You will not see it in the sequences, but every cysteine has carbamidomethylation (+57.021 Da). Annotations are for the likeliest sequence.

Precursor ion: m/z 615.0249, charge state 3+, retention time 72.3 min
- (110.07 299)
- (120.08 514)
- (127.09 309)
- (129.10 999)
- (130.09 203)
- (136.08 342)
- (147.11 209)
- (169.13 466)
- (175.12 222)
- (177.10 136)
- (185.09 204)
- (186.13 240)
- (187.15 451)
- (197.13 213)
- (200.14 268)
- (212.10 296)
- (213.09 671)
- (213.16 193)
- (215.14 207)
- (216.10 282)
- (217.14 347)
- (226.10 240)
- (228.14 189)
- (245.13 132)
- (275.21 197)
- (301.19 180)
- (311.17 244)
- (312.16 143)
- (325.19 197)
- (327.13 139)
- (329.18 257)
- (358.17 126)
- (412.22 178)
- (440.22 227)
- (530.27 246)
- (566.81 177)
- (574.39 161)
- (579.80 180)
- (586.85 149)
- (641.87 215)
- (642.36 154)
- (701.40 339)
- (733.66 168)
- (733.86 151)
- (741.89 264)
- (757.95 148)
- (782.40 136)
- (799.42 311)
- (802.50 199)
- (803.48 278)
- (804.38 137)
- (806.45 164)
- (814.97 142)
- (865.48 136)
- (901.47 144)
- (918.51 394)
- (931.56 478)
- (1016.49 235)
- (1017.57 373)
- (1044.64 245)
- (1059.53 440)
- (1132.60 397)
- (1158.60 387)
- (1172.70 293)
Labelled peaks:
y1-H2O 129.10
y1-NH3 130.09
y1 147.11
a2 187.15
b2-H2O 197.13
b2 215.14
y2 275.21
a3 301.19
b3-H2O 311.17
b3-NH3 312.16
b3 329.18
internal TQQ 358.17
y5 574.39
y10++ 586.85
y11-H2O++ 641.87
y11-NH3++ 642.36
y12++ 701.40
y13++ 757.95
b7-NH3 782.40
b7 799.42
y7 802.50
y14-NH3++ 806.45
y14++ 814.97
y15++ 865.48
y8 931.56
y9 1044.64
y10 1172.70
Possible peptides: {"ITNLTQQIEEVSIVKK": 0.99}
Formula: C81H143N21O27 | Theoretical neutral mass: 1842.0462 Da | Precursor error: +3.6 ppm | Protein match: Desmoplakin isoform X1 (DSP, A0ABM5GAM5) | Location: 1638-1653 | Species: Pogona vitticeps | Precursor neutral mass: 1842.053 Da | Residues whose order the peaks leave open: T5-Q6, E10-V11, S12-V14

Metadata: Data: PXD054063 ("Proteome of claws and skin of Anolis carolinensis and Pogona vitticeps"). The study's record names Anolis carolinensis and Pogona vitticeps. Tissue lysed in urea/thiourea/CHAPSO/DTT at 70 °C, homogenized, reduced, alkylated, SP3 bead cleanup, trypsin/LysC digestion, SPE; nano-LC Ultimate 3000 with Orbitrap Exploris 480 and FAIMS. Experimental condition: material: back skin. Enzyme used for proteolysis: trypsin. Mass spectrometer Orbitrap Exploris 480, fragmentation HCD.